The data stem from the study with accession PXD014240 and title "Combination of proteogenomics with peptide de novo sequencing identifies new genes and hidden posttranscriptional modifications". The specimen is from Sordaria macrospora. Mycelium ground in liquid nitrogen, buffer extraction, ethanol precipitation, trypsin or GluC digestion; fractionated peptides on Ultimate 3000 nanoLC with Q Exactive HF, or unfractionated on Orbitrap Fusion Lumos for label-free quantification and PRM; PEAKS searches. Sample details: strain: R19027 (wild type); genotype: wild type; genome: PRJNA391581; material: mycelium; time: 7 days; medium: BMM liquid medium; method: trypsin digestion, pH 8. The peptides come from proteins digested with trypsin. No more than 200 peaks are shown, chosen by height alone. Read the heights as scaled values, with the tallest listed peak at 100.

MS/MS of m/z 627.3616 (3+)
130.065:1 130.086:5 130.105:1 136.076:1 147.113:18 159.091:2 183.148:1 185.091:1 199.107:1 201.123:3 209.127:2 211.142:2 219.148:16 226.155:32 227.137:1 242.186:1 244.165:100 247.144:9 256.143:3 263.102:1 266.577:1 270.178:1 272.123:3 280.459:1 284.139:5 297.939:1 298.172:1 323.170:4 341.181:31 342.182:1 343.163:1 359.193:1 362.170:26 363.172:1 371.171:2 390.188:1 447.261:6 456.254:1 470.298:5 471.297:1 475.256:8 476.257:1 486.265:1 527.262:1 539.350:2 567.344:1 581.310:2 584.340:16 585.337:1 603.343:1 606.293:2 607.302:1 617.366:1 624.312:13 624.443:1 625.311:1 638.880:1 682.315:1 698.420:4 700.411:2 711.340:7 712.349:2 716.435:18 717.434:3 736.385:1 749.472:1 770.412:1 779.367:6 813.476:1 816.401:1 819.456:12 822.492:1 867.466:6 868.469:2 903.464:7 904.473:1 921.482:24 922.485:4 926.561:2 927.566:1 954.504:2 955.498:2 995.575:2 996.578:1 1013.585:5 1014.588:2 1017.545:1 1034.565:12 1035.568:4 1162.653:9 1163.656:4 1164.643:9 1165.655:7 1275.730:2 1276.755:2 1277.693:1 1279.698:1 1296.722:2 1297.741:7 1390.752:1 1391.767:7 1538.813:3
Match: VFDIKLPISPWPKDPK (near certain)
Modifications: none | Molecular formula: C92H142N20O22 | Mass error: +1.2 ppm | Matched intensity: 71% | Protein's organism: Sordaria macrospora | Precursor neutral mass: 1879.063 Da | Order not shown by the fragments: V1-F2, P12-K13
Labelled peaks: y(2) (244.165), y(2)-H2O (226.155), y(3)-H2O (341.181), b(3) (362.170), b(6) (716.435), y(1) (147.113), a(2) (219.148), y(5) (584.340), int PWPKD (624.312), b(2) (247.144), y(10) (1164.643), b(4) (475.256), y(10) 13C (1165.655), a(4) (447.261), y(7) (867.466), b(9) (1013.585), int DIKL (470.298), int PW (284.139), y(1)-NH3 (130.086), b(6)-H2O (698.420), int IS (201.123), int PW-CO (256.143), b(6) 13C (717.434), b(9)-H2O (995.575), b(8) (926.561), y(7) 13C (868.469), b(9) 13C (1014.588), b(11) (1296.722), imm W (159.091), y(8) (954.504), int PISPW (581.310), int SPW (371.171), int LP (211.142), b(3) 13C (363.172), int IK (242.186), int FD (263.102), b(5) (603.343), int LP-CO (183.148), b(11)-NH3 (1279.698), int SP (185.091), b(7) (813.476), int WPKD (527.262), y(2)-NH3 (227.137), y(3) (359.193), y(3)-H2O 13C (342.182), b(9)-H2O 13C (996.578), y(6) (770.412), int PWPKD 13C (625.311), b(8) 13C (927.566), b(4) 13C (476.257)